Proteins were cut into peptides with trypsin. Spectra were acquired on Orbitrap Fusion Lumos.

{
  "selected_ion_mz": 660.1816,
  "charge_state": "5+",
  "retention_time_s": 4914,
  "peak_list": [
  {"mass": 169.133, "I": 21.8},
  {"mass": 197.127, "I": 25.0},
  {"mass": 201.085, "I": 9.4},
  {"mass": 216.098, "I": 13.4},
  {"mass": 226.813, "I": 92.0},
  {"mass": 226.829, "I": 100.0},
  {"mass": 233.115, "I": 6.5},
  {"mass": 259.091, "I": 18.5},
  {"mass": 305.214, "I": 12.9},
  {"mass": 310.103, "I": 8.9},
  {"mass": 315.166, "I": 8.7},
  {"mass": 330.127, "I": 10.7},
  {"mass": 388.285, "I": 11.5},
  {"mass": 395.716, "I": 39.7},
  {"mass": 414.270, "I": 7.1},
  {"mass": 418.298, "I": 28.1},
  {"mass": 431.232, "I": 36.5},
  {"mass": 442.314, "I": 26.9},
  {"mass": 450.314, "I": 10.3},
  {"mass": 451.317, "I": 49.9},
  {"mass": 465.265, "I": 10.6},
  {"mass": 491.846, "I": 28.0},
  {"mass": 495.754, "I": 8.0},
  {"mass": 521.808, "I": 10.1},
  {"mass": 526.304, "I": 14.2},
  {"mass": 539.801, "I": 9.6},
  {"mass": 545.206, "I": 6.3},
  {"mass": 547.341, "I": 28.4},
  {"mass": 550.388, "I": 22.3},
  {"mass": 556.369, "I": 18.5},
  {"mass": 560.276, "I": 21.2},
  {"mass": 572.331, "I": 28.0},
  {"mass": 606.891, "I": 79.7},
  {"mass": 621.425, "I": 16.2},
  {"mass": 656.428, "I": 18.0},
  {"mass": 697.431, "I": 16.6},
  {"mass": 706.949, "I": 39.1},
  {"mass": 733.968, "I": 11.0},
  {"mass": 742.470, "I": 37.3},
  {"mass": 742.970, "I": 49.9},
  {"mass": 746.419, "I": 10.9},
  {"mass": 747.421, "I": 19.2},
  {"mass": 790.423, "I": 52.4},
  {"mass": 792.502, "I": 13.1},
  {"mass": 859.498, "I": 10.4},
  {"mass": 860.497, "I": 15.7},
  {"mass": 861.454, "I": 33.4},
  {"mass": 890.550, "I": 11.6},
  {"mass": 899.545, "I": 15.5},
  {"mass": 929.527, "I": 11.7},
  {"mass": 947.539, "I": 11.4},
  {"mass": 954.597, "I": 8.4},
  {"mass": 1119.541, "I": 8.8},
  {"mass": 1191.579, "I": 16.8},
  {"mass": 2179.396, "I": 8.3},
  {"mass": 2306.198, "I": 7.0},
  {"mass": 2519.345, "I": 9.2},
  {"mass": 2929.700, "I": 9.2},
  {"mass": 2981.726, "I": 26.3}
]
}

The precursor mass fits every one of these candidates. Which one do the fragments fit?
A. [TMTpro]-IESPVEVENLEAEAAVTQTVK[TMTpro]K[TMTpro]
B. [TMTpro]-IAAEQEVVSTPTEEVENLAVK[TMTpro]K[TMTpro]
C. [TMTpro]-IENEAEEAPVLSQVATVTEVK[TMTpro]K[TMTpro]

Answer: C, [TMTpro]-IENEAEEAPVLSQVATVTEVK[TMTpro]K[TMTpro]. Ion matches (b and y): 5 for A, 4 for B and 14 for C.

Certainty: 99%
Explained peaks: 305.214 (whole tag) | 315.166 (SQV internal) | 330.127 (EAE internal) | 418.298 (b1) | 442.314 (y2²⁺) | 451.317 (y1) | 491.846 (y3²⁺) | 547.341 (b2) | 556.369 (y4²⁺) | 606.891 (y5²⁺) | 656.428 (y6²⁺) | 706.949 (y7²⁺) | 742.470 (y8²⁺) | 742.970 (y8²⁺ iso1) | 790.423 (b4) | 861.454 (b5) | 890.550 (y11-H2O²⁺) | 899.545 (y11²⁺) | 1119.541 (b7)